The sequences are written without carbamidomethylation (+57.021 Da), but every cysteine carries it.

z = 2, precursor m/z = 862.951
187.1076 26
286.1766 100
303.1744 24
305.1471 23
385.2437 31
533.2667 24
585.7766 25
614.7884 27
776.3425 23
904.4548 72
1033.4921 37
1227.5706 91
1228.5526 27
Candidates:
#1 SVVVLGHEKGADTEQR [0.99]
Modified residues: none | Chemical formula: C72H121N23O26 | Calculated monoisotopic mass: 1723.8853 Da | Backbone bonds with an ion: 10 of 15 | From protein: Acetyl-coenzyme A carboxylase carboxyl transferase subunit alpha (accA, A0A1I7NRY4) | Protein positions: 115-130 | Order taken from the database: S1-V2, G10-D12, T13-E14, Q15-R16
Fragment matches:
187.1076 26 b2
286.1766 100 b3
303.1744 24 y2
305.1471 23 none
385.2437 31 b4
533.2667 24 y4
585.7766 25 y10++
614.7884 27 none
776.3425 23 y7
904.4548 72 y8
1033.4921 37 y9
1227.5706 91 y11
1228.5526 27 none

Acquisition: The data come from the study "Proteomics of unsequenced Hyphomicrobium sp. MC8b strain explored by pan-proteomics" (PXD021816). The material is from Hyphomicrobium sp. MC8b. The proteins were cleaved with trypsin. Instrument | Q Exactive HF.